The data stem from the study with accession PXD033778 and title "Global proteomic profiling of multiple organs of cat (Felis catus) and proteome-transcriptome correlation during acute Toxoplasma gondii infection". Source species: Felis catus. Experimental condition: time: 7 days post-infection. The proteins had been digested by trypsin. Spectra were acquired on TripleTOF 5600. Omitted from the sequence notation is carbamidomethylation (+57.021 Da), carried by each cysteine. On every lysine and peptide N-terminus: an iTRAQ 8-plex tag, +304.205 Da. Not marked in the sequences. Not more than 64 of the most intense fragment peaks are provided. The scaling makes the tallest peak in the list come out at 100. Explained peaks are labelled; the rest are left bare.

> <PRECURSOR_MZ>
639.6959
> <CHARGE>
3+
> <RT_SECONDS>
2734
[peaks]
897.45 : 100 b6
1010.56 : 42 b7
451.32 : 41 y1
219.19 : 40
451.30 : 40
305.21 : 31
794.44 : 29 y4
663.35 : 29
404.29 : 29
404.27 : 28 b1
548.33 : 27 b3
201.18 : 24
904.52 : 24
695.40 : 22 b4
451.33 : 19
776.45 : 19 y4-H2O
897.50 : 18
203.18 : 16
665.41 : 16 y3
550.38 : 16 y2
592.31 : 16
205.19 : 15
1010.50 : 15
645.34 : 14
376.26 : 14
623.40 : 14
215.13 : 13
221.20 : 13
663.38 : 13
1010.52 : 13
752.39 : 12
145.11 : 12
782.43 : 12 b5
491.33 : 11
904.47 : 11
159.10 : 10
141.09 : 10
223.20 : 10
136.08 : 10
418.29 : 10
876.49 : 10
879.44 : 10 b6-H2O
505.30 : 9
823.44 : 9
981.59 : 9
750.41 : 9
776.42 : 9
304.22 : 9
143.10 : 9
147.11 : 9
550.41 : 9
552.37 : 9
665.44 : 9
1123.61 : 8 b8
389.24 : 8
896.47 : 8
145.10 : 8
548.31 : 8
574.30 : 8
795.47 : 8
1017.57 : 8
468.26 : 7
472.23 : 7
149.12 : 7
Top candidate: VSGFSDLIEDVK (99%)
Mods: only the fixed ones
Elemental formula: C72[13C]14H141N19[15N]2O27
Backbone bonds with an ion: 10 of 11
Precursor neutral mass: 1916.066 Da